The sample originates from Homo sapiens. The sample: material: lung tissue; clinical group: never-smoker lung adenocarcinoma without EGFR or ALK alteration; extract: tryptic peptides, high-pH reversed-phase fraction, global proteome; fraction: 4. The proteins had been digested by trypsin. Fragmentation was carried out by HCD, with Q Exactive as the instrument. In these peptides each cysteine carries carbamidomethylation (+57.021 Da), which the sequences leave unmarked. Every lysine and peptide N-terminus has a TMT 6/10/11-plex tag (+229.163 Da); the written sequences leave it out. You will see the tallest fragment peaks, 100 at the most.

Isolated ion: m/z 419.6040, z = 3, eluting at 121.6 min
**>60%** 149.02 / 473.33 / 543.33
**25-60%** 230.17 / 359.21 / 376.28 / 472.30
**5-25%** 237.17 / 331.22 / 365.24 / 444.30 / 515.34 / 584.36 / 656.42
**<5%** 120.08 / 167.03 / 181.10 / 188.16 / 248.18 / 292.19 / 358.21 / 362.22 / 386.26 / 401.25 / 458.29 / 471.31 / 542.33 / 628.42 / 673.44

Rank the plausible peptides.
ELALQPK
Reliability: 0.99

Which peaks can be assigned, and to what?
cleaved tag 230.17 | y2^2 237.17 | a1 331.22 | b1 359.21 | y1 376.28 | a2 444.30 | b2 472.30 | y2 473.33 | a3 515.34 | b3 543.33 | y3-NH3 584.36 | a4 628.42 | b4 656.42

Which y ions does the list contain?
y1 and y2.

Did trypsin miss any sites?
No site was missed.

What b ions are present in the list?
b1, b2, b3 and b4.

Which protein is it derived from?
Glycine--tRNA ligase (GARS1, P41250), residues 109 to 115.